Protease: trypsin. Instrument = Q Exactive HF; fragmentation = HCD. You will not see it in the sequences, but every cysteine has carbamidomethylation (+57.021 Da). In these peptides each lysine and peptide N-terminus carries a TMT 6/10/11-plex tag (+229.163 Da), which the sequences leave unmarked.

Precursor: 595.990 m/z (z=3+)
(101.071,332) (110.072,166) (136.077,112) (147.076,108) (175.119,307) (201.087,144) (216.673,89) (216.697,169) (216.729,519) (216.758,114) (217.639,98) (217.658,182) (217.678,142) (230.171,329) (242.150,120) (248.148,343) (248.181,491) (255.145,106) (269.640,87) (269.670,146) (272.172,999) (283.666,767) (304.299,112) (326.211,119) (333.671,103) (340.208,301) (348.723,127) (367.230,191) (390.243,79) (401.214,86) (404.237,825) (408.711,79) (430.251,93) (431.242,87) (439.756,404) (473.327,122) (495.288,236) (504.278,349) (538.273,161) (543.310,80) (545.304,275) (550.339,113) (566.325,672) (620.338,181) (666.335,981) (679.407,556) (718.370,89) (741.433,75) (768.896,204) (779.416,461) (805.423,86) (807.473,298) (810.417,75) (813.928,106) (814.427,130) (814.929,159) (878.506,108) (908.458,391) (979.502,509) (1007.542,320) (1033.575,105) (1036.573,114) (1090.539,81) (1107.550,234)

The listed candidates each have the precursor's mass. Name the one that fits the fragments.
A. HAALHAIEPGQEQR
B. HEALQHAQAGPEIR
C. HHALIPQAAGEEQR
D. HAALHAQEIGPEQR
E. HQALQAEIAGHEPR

E
The b and y ion matches total 2 for A, 2 for B, 3 for C, 2 for D and 24 for E.

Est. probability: 0.99
Peak identities:
imm. Q 101.071
imm. H 110.072
y1 175.119
int(AE) 201.087
tag ion 230.171
int(LQ) 242.150
b2 2+ 248.148
y2-NH3 255.145
y4 2+ 269.640
y2 272.172
b3 2+ 283.666
y6 2+ 333.671
b4 2+ 340.208
b1 367.230
y3 401.214
b5 2+ 404.237
b6-NH3 2+ 431.242
b6 2+ 439.756
b2 495.288
b7 2+ 504.278
y4 538.273
b3 566.325
y6 666.335
b4 679.407
y7 779.416
b5 807.473
b6 878.506
y8 908.458
y9 979.502
b7 1007.542
y10 1107.550